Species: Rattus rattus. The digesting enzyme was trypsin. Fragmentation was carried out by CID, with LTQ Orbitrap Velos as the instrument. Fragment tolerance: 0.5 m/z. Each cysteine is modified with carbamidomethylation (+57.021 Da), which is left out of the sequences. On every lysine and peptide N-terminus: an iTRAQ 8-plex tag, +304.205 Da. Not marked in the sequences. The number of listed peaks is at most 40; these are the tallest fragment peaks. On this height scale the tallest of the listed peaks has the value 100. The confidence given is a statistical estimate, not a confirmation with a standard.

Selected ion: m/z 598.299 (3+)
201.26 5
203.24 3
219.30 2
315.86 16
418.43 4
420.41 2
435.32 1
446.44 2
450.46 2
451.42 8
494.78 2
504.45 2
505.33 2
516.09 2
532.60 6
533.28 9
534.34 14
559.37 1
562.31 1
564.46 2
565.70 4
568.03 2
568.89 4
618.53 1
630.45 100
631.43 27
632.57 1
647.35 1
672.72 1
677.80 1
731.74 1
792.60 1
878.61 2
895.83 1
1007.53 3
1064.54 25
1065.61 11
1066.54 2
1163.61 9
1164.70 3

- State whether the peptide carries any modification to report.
  No, nothing to report.

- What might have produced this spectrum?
  LDDDDEGVPSSALR (confidence 99%)

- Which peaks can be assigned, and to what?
  315.86 [y6++], 418.43 [b1], 504.45 [b6++], 564.46 [y11-H2O++], 630.45 [y6], 631.43 [y6 isotope], 1007.53 [b6], 1064.54 [b7], 1065.61 [b7 isotope], 1163.61 [b8], 1164.70 [b8 isotope]